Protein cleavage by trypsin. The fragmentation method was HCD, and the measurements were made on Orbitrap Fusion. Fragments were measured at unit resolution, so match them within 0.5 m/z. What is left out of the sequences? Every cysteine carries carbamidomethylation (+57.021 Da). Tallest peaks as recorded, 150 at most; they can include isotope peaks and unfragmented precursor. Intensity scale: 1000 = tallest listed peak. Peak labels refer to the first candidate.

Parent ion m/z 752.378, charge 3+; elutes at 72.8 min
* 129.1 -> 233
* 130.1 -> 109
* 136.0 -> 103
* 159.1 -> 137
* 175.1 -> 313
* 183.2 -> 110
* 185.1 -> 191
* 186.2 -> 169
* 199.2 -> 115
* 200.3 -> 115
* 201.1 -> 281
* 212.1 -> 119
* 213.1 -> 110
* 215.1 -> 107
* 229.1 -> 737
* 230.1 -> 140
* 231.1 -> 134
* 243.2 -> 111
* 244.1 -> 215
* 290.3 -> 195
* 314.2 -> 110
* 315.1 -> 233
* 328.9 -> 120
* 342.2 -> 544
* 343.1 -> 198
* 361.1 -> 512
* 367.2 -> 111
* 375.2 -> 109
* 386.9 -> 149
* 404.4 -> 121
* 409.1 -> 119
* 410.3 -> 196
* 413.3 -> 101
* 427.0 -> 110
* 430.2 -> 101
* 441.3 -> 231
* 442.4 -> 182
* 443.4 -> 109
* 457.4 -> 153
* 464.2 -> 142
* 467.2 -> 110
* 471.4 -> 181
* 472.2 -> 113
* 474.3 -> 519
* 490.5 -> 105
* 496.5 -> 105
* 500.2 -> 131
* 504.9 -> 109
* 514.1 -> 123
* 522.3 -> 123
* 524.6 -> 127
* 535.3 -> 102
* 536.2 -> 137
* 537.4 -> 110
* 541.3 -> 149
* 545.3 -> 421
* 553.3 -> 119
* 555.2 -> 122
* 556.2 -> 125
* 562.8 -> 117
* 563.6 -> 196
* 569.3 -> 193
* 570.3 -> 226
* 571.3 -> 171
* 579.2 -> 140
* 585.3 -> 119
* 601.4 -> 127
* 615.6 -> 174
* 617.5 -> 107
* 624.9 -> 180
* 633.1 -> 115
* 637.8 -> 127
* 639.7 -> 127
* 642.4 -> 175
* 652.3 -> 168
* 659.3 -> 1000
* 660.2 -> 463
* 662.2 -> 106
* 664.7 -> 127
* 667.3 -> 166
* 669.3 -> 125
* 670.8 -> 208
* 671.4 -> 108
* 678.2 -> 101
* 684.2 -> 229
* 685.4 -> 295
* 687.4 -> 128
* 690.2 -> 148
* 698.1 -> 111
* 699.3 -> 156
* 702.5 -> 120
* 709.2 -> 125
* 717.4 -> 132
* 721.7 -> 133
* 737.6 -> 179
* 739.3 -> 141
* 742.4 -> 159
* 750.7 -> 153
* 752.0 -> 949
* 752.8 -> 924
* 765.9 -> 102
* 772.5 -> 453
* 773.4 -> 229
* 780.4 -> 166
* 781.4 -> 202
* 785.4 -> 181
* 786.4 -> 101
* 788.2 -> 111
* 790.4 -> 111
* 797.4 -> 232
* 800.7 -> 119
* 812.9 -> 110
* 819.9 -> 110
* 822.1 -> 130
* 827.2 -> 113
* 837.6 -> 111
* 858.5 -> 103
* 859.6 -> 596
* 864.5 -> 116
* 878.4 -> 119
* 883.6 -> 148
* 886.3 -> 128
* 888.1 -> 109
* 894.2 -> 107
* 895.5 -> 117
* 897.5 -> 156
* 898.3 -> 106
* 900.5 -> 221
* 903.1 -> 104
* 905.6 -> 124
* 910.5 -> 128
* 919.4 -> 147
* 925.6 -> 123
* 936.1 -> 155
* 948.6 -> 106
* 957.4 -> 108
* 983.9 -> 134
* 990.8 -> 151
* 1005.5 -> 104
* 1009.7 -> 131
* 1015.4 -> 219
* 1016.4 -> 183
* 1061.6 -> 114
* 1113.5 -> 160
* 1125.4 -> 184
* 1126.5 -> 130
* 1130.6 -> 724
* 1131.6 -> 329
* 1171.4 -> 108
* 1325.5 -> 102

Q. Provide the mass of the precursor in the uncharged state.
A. The expression (m/z − 1.00728) × 3 evaluates to 2254.112 Da.

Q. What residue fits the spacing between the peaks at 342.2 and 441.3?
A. Observed difference: 99.1. Matching residue: valine (V). Residue mass: 99.1.

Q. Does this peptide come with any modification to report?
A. Nope.

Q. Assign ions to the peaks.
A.
ion	m/z
y1 +R	175.1
y3 +AD	361.1
y4 +L	474.3
y5 +A	545.3
y6 +N	659.3
y7 +L	772.5
y8 +Q	900.5
y9 +D	1015.4
y10 +D	1130.6
y11^2 +V	615.6
b2 +VE	229.1
b3 +L	342.2
b4 +V	441.3
b5 +E	570.3
b7 +NL	797.4
b13^2	742.4
y6-NH3	642.4
b6-NH3	667.3
b7-NH3	780.4
a2	201.1
y6 M+1	660.2
y7 M+1	773.4
y10 M+1	1131.6

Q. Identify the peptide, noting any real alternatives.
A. VELVENLDNVDDQLNALADR (secure, 99%)

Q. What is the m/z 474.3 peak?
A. The peak at m/z 474.3 is the ion y4, which here means the last 4 residues (LADR), charge 1+.